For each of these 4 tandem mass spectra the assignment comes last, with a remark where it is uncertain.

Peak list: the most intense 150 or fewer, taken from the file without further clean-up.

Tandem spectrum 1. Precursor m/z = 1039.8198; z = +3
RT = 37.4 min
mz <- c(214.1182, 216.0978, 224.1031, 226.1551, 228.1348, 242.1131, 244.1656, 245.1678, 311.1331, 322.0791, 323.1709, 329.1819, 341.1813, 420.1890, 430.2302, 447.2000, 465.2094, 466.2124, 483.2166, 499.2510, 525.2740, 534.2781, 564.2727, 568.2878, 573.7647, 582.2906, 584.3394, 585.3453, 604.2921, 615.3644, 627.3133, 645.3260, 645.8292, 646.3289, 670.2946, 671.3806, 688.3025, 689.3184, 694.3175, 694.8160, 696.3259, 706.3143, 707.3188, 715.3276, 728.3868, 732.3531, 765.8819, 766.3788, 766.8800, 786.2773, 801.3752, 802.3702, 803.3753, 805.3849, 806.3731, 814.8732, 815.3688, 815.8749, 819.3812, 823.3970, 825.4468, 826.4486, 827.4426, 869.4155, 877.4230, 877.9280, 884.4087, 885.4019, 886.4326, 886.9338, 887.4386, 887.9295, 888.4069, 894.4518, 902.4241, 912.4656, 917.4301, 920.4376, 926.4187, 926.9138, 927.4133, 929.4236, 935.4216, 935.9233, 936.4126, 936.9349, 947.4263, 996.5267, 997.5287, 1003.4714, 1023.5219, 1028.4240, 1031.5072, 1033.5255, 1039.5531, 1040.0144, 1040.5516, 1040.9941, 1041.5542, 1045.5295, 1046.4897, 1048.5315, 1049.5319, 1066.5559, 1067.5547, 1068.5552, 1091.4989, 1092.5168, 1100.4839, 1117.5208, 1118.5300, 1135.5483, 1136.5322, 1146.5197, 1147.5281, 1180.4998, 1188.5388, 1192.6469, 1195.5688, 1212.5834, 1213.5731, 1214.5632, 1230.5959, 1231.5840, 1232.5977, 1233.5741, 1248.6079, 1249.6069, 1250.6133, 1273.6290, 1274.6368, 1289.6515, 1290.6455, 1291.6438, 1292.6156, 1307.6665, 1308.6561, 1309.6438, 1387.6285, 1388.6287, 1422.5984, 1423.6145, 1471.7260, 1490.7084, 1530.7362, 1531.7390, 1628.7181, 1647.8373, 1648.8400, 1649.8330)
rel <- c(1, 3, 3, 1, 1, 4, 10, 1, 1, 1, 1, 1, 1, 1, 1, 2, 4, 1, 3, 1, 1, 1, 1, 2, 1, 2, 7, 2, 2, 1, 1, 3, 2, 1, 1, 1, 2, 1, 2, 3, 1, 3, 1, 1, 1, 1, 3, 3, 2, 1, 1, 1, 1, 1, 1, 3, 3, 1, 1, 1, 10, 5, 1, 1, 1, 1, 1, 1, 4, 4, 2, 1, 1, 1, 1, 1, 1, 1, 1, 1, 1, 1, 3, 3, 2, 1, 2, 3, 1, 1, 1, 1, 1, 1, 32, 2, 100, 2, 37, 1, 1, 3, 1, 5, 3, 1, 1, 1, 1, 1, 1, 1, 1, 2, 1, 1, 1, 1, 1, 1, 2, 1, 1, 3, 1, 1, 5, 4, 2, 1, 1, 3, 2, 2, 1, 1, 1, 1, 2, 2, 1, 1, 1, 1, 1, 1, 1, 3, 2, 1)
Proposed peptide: TNLTSQSSTTNLPGSPGSPGS(ph)PGSPGSPGSVPK
Match confidence: 55%
Competing matches: TNLTSQSSTTNLPGSPGSPGSPGS(ph)PGSPGSVPK - 40%
Protein's organism: Homo sapiens; Precursor neutral mass: 3116.438 Da
Assignments (first sequence): y2+ = 244.1656, y6+ = 584.3394, y7+ = 671.3806, y8+ = 728.3868, y9+ = 825.4468, y12+ = 1066.5559, y15+ = 1387.6285, y15++ = 694.3175, y18+ = 1628.7181, y18++ = 814.8732, y21++ = 935.4216, b2+ = 216.0978, b3+ = 329.1819, b4+ = 430.2302, b6+ = 645.3260, b7+ = 732.3531, b8+ = 819.3812, b9+ = 920.4376, b12+ = 1248.6079, y2-H2O+ = 226.1551, y12-H2O+ = 1048.5315, y12-NH3++ = 525.2740, y13-H3PO4++ = 568.2878, y15-H3PO4+ = 1289.6515, y18-H3PO4+ = 1530.7362, y18-H3PO4++ = 765.8819, y21-H3PO4++ = 886.4326, y21-H2O++ = 926.4187, b5-H2O+ = 499.2510, b6-H2O+ = 627.3133, b7-NH3+ = 715.3276, b8-H2O+ = 801.3752, b9-H2O+ = 902.4241, b10-H2O+ = 1003.4714, b11-H2O+ = 1117.5208, b12-H2O+ = 1230.5959, b12-NH3+ = 1231.5840, int. PGS-H2O = 224.1031, int. NL = 228.1348, int. PGS = 242.1131, int. PGS(ph) = 322.0791, int. PGSV = 341.1813, int. PGSPGS = 483.2166, y2+ isotope = 245.1678, y6+ isotope = 585.3453, b6+ isotope = 646.3289, y15++ isotope = 694.8160, y18-H3PO4++ isotope = 766.3788, y18-H3PO4++ 2nd isotope = 766.8800, y18++ isotope = 815.3688, y18++ 2nd isotope = 815.8749, y9+ isotope = 826.4486, y21-H3PO4++ isotope = 886.9338, y21-H3PO4++ 2nd isotope = 887.4386, y21-H2O++ isotope = 926.9138, y21-H2O++ 2nd isotope = 927.4133, y21++ isotope = 935.9233, y12-H2O+ isotope = 1049.5319, y12+ isotope = 1067.5547, y12+ 2nd isotope = 1068.5552, b11-H2O+ isotope = 1118.5300, b12-NH3+ isotope = 1232.5977, b12+ isotope = 1249.6069, b12+ 2nd isotope = 1250.6133, y15-H3PO4+ isotope = 1290.6455, y15-H3PO4+ 2nd isotope = 1291.6438, y15+ isotope = 1388.6287, y18-H3PO4+ isotope = 1531.7390

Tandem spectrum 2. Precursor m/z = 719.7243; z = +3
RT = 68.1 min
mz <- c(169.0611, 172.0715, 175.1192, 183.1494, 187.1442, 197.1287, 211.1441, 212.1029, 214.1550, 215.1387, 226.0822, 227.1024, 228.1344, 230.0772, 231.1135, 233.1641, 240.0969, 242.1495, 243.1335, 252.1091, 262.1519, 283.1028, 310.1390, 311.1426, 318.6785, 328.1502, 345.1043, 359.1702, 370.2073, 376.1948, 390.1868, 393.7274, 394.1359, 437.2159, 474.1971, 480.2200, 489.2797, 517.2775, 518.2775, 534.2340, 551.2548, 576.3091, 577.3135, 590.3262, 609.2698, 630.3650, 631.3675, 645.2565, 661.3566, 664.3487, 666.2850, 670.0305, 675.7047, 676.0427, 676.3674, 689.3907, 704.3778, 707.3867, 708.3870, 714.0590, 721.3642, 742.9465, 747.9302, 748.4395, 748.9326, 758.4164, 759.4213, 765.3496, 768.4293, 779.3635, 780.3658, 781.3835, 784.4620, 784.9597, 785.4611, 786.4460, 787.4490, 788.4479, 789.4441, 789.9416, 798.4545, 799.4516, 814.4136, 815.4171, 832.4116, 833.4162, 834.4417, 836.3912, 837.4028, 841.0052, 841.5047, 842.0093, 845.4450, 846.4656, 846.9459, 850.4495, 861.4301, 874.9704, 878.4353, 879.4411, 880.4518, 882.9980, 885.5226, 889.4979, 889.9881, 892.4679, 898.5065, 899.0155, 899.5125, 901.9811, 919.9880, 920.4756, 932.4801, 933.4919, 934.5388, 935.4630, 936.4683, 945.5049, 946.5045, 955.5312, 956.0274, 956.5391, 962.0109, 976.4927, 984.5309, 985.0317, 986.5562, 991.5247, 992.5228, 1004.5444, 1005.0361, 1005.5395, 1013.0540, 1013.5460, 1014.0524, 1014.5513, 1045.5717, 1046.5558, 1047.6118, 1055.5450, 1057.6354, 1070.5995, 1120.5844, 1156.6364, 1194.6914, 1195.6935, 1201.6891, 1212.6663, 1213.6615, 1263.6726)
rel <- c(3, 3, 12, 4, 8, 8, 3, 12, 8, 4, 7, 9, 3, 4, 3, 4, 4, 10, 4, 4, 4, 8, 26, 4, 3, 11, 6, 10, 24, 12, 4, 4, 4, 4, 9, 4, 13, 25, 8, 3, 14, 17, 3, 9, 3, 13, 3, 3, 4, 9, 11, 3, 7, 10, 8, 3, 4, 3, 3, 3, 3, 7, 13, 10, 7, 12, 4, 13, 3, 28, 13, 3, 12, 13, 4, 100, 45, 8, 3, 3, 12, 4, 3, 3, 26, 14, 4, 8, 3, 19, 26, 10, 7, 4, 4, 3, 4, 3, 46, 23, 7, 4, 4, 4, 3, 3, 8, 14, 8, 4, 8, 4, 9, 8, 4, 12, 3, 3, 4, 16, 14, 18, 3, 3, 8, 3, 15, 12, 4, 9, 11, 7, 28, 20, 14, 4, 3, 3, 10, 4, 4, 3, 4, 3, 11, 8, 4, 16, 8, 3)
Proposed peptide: (cam)-IAQFLSDIPETVPLSTVNR
Match confidence: 75%
Competing matches: n/a
Precursor neutral mass: 2156.151 Da
Assignments: y1+ = 175.1192, y4+ = 489.2797, y5+ = 576.3091, y6+ = 689.3907, y7+ = 786.4460, y7++ = 393.7274, y8+ = 885.5226, y9+ = 986.5562, y11+ = 1212.6663, b2+ = 242.1495, b3+ = 370.2073, b4+ = 517.2775, b5+ = 630.3650, b7+ = 832.4116, b8+ = 945.5049, y7-H2O+ = 768.4293, b7-H2O+ = 814.4136, a2+ = 214.1550, parent-NH3+++ = 714.0590, int. PET-H2O = 310.1390, int. PET = 328.1502, int. PET-H2O isotope = 311.1426, b4+ isotope = 518.2775, y5+ isotope = 577.3135, b5+ isotope = 631.3675, y7+ isotope = 787.4490, y7+ 2nd isotope = 788.4479, y7+ 3rd isotope = 789.4441, b7-H2O+ isotope = 815.4171, b7+ isotope = 833.4162, y11+ isotope = 1213.6615

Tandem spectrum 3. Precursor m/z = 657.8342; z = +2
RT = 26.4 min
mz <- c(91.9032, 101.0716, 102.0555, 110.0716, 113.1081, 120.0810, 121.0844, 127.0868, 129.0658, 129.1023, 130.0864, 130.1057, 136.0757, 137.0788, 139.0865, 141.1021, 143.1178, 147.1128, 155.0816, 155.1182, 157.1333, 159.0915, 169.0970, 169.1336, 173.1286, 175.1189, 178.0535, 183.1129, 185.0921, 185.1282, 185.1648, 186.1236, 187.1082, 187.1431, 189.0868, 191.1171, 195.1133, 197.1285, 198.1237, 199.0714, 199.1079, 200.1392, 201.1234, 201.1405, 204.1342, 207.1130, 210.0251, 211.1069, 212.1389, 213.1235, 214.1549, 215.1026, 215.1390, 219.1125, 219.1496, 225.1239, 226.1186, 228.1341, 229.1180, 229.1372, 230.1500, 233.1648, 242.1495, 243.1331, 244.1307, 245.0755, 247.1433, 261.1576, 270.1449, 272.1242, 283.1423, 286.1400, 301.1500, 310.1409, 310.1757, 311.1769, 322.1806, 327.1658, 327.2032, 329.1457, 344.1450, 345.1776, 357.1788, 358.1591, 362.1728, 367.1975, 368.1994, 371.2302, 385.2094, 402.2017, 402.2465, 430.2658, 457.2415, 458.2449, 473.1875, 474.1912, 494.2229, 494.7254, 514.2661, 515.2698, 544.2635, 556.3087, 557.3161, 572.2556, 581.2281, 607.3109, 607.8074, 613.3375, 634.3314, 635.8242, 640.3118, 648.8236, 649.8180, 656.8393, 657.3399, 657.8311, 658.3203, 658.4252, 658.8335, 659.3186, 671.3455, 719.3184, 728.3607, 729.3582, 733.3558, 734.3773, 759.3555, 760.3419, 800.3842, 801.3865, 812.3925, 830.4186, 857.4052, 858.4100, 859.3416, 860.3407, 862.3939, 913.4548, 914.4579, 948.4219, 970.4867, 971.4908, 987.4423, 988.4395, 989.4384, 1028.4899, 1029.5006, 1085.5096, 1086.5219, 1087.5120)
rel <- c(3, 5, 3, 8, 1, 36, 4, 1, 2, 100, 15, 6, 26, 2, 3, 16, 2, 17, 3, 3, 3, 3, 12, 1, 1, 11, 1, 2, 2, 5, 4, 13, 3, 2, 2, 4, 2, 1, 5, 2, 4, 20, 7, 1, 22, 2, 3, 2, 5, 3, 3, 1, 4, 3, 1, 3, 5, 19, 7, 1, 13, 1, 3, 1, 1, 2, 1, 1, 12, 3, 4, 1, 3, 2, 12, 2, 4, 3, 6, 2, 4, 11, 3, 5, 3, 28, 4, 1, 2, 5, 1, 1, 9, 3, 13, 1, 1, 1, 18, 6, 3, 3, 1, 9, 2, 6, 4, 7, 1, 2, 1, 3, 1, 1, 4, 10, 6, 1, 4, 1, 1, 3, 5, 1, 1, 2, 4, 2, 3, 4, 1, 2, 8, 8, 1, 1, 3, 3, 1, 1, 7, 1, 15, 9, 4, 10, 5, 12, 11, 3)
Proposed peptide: TKDIED(cam)VFYK
Match confidence: 70%
Competing matches: n/a
Precursor neutral mass: 1313.654 Da
Assignments: y1+ = 147.1128, y2+ = 310.1757, y3+ = 457.2415, y4+ = 556.3087, y5+ = 728.3607, y6+ = 857.4052, y7+ = 970.4867, y8+ = 1085.5096, y9++ = 607.3109, b2+ = 230.1500, b3+ = 345.1776, b6+ = 759.3555, b7+ = 858.4100, y1-H2O+ = 129.1023, y1-NH3+ = 130.0864, b2-H2O+ = 212.1389, b2-NH3+ = 213.1235, b3-H2O+ = 327.1658, b8-NH3++ = 494.7254, a7+ = 830.4186, parent-H2O++ = 648.8236, parent++ = 657.8311, int. DIE = 358.1591, immonium E = 102.0555, immonium F = 120.0810, immonium Y = 136.0757, immonium F isotope = 121.0844, y1-H2O+ isotope = 130.1057, immonium Y isotope = 137.0788, y2+ isotope = 311.1769, y3+ isotope = 458.2449, y4+ isotope = 557.3161, y9++ isotope = 607.8074, y5+ isotope = 729.3582, y7+ isotope = 971.4908, y8+ isotope = 1086.5219

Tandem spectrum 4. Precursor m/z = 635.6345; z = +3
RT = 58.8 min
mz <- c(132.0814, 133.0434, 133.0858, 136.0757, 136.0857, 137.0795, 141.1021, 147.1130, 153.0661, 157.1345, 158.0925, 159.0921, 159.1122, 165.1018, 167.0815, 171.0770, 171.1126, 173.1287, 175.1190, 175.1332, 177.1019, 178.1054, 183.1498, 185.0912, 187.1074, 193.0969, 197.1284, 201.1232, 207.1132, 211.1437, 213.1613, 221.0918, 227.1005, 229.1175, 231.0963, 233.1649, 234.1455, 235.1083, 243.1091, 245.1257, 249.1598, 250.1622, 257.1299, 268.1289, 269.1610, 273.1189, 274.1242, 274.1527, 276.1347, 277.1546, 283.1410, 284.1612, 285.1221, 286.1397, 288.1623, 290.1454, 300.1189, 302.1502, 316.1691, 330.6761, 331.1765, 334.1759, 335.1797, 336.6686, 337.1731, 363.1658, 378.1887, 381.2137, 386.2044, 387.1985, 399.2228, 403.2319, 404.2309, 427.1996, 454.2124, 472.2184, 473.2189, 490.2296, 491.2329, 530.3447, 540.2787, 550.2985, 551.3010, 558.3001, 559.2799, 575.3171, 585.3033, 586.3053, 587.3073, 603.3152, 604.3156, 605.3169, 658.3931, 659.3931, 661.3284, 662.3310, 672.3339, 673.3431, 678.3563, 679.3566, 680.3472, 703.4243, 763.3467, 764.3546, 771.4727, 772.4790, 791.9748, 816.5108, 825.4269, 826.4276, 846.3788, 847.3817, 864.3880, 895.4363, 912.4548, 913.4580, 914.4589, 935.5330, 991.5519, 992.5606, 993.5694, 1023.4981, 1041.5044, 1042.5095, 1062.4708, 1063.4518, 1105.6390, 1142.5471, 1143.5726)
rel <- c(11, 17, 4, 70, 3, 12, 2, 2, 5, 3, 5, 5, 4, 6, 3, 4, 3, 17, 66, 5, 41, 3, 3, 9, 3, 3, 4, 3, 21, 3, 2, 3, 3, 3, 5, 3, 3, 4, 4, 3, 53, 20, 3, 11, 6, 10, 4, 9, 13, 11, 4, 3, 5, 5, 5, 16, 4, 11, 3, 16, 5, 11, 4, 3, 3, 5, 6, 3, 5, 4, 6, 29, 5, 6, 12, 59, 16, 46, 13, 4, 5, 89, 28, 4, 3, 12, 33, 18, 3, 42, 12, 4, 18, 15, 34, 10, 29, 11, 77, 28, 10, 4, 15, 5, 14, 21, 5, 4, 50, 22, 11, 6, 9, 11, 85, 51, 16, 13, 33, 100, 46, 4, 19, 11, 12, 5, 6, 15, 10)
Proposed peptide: (cam)-FPSTIC(cam)TESFQFLDR
Match confidence: 75%
Competing matches: n/a
Precursor neutral mass: 1903.882 Da
Assignments: y1+ = 175.1190, y2+ = 290.1454, y3+ = 403.2319, y4+ = 550.2985, y5+ = 678.3563, y6+ = 825.4269, y7+ = 912.4548, y8+ = 1041.5044, y9+ = 1142.5471, b2+ = 302.1502, b4+ = 490.2296, b5+ = 603.3152, b6+ = 763.3467, b7+ = 864.3880, y1-NH3+ = 158.0925, y2-NH3+ = 273.1189, y3-NH3+ = 386.2044, y5-NH3+ = 661.3284, y5-H2O++ = 330.6761, y7-NH3+ = 895.4363, y8-H2O+ = 1023.4981, b4-H2O+ = 472.2184, b5-H2O+ = 585.3033, b7-H2O+ = 846.3788, a1+ = 177.1019, a2+ = 274.1527, a5+ = 575.3171, int. PS-H2O = 167.0815, int. PS = 185.0912, int. LD-CO = 201.1232, int. SF-CO = 207.1132, int. LD = 229.1175, int. TE = 231.0963, int. SF = 235.1083, int. PST-H2O = 268.1289, int. IC(cam) = 274.1242, int. FQ = 276.1347, int. PST = 286.1397, int. SFQ = 363.1658, int. PSTI = 399.2228, immonium C(cam) = 133.0434, a1+ isotope = 178.1054, y5-H2O++ isotope = 331.1765, b4-H2O+ isotope = 473.2189, b4+ isotope = 491.2329, y4+ isotope = 551.3010, b5-H2O+ isotope = 586.3053, b5-H2O+ 2nd isotope = 587.3073, b5+ isotope = 604.3156, b5+ 2nd isotope = 605.3169, y5-NH3+ isotope = 662.3310, y5+ isotope = 679.3566, b6+ isotope = 764.3546, y6+ isotope = 826.4276, b7-H2O+ isotope = 847.3817, y7+ isotope = 913.4580, y7+ 2nd isotope = 914.4589, y8+ isotope = 1042.5095

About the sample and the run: The sample under study is from Homo sapiens. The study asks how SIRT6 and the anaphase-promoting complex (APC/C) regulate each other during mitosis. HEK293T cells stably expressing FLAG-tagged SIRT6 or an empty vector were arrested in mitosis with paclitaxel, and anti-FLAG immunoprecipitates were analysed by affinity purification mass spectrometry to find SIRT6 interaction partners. Experimental condition: strain: HEK293T; material: cells; treatment: paclitaxel (mitotic arrest); time: mitosis; medium: DMEM with 10% fetal bovine serum; extract: anti-FLAG immunoprecipitation, in-gel digest. Enzymatic digestion was performed using trypsin. Acquired on Q Exactive HF with HCD.